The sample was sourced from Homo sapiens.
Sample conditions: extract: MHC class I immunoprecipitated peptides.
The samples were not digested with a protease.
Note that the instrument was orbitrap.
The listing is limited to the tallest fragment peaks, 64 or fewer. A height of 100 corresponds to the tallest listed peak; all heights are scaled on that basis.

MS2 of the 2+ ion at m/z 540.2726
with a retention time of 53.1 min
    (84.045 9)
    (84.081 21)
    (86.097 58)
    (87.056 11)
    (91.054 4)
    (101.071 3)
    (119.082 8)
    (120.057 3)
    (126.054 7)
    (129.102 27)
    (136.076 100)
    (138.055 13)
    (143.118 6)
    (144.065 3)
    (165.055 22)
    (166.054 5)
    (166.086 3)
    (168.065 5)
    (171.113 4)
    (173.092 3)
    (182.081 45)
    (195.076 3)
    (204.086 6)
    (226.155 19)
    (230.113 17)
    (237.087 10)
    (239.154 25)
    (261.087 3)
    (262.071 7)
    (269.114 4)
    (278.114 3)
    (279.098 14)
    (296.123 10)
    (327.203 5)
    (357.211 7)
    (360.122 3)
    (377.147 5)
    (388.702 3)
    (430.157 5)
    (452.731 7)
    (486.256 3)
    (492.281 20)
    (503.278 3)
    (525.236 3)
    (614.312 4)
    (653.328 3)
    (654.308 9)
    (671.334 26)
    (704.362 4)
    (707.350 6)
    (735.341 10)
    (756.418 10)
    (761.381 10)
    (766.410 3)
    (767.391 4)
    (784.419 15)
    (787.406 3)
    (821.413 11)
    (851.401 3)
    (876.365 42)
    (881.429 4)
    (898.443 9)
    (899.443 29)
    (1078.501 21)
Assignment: KLDEQGLNY, 0.99
PTMs: none
Calculated mass: 1078.5295 Da
Explained intensity: 48%
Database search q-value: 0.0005
Protein's organism: Homo sapiens
Measured neutral mass: 1078.531 Da
Residues the ladder does not order: K1-D3
Ions assigned:
    (84.045 9) [imm E-H2O]
    (84.081 21) [imm K-NH3]
    (86.097 58) [imm L/I]
    (87.056 11) [imm N]
    (91.054 4) [n/a]
    (101.071 3) [imm Q]
    (119.082 8) [n/a]
    (120.057 3) [n/a]
    (126.054 7) [n/a]
    (129.102 27) [n/a]
    (136.076 100) [imm Y]
    (138.055 13) [n/a]
    (143.118 6) [n/a]
    (144.065 3) [n/a]
    (165.055 22) [n/a]
    (166.054 5) [n/a]
    (166.086 3) [n/a]
    (168.065 5) [n/a]
    (171.113 4) [n/a]
    (173.092 3) [n/a]
    (182.081 45) [y1]
    (195.076 3) [n/a]
    (204.086 6) [n/a]
    (226.155 19) [n/a]
    (230.113 17) [n/a]
    (237.087 10) [n/a]
    (239.154 25) [n/a]
    (261.087 3) [n/a]
    (262.071 7) [n/a]
    (269.114 4) [n/a]
    (278.114 3) [y2-H2O]
    (279.098 14) [y2-NH3]
    (296.123 10) [y2]
    (327.203 5) [n/a]
    (357.211 7) [b3]
    (360.122 3) [n/a]
    (377.147 5) [n/a]
    (388.702 3) [n/a]
    (430.157 5) [int DEQG]
    (452.731 7) [n/a]
    (486.256 3) [b4]
    (492.281 20) [n/a]
    (503.278 3) [n/a]
    (525.236 3) [n/a]
    (614.312 4) [b5]
    (653.328 3) [b6-H2O]
    (654.308 9) [b6-NH3]
    (671.334 26) [b6]
    (704.362 4) [n/a]
    (707.350 6) [n/a]
    (735.341 10) [n/a]
    (756.418 10) [a7]
    (761.381 10) [n/a]
    (766.410 3) [b7-H2O]
    (767.391 4) [b7-NH3]
    (784.419 15) [b7]
    (787.406 3) [n/a]
    (821.413 11) [n/a]
    (851.401 3) [n/a]
    (876.365 42) [n/a]
    (881.429 4) [b8-NH3]
    (898.443 9) [n/a]
    (899.443 29) [n/a]
    (1078.501 21) [n/a]